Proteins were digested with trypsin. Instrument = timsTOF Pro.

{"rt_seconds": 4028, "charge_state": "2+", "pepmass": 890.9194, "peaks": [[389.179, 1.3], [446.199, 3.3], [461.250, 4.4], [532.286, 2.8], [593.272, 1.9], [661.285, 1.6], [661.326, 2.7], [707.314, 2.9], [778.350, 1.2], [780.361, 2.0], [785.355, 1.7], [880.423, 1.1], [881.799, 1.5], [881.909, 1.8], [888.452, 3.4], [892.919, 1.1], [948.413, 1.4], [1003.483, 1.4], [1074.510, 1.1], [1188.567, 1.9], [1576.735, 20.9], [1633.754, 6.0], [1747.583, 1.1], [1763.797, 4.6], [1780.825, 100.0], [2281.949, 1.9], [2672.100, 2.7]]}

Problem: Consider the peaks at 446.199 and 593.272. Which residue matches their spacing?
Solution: The distance between the peaks is 147.073, which fits the residue mass of phenylalanine (F), 147.068.

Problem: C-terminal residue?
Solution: K, lysine.

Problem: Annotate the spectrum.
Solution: 461.250 = y3 +WQK | 532.286 = y4 +A | 661.326 = y5 +E | 888.452 = y7 +VQ | 1003.483 = y8 +D | 1074.510 = y9 +A | 1188.567 = y10 +N | 1576.735 = y14 | 1633.754 = y15 +G | 389.179 = b4 | 446.199 = b5 +G | 593.272 = b6 +F | 707.314 = b7 +N | 778.350 = b8 +A | 780.361 = y14-NH3++ | 881.909 = prec-H2O++ | 1780.825 = prec

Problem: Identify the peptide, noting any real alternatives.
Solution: FGPSGFNADVQEAWQK
Estimated confidence: very high, 99%
Competing matches: nothing close

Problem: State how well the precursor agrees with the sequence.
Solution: The deviation from the calculated m/z of 890.9181 is +1.5 ppm.